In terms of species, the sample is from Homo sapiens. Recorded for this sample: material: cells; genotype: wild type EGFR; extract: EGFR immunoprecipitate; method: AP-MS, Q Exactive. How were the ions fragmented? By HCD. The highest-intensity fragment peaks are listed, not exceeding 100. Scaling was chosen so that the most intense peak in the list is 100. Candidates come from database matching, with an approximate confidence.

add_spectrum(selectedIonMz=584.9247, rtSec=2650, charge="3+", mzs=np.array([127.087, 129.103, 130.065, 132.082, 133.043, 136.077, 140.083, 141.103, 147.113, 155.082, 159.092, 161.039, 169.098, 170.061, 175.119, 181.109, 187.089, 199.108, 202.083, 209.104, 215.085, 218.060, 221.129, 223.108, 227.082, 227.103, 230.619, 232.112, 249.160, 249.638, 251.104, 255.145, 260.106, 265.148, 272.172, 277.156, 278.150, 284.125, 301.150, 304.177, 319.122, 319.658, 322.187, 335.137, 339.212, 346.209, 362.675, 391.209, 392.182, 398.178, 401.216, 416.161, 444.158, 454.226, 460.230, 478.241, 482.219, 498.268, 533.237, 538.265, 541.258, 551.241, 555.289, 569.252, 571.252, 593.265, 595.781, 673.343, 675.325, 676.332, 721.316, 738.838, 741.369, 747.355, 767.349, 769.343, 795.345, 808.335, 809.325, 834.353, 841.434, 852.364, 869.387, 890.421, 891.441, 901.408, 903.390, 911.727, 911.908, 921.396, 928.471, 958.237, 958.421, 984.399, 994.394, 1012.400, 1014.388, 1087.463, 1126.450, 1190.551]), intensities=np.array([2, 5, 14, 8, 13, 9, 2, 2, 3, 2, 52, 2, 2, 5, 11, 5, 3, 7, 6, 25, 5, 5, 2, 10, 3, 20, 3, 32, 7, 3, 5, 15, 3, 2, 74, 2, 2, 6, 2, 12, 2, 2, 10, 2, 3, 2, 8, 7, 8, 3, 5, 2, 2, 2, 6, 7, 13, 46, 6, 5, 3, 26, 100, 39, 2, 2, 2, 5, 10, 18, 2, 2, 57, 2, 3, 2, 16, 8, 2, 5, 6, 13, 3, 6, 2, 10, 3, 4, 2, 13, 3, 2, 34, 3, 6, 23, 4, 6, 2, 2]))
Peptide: HALC(cam)SPEGC(cam)WGPEPR [very high]
Theoretical neutral mass: 1751.7508 Da
Intensity explained: 70%
Cleavages seen: 13 of 14
Source protein: Epidermal growth factor receptor (EGFR, P00533)
Protein's organism: Homo sapiens
Observed mass: 1751.752 Da
Order not fixed by the main ion series: H1-A2
What each peak is: int. GP-CO = 127.087, imm(C(cam)) = 133.043, int. GP = 155.082, imm(W) = 159.092, y1 = 175.119, a2 = 181.109, int. PE-CO = 199.108, b2 = 209.104, int. GC(cam) = 218.060, int. PE = 227.103, y4²⁺ = 249.638, y2-NH3 = 255.145, y2 = 272.172, y5²⁺ = 278.150, int. PEG = 284.125, b3-H2O = 304.177, b3 = 322.187, y6-NH3²⁺ = 362.675, b7²⁺ = 398.178, y3 = 401.216, int. PEGC(cam) = 444.158, a4 = 454.226, b4 = 482.219, y4 = 498.268, y5-NH3 = 538.265, a5 = 541.258, b5-H2O = 551.241, y5 = 555.289, b5 = 569.252, y6 = 741.369, a7 = 767.349, b7 = 795.345, b8-H2O = 834.353, b8 = 852.364, y7 = 901.408, y8 = 958.421, a9 = 984.399, b9-H2O = 994.394, b9 = 1012.400, y9 = 1087.463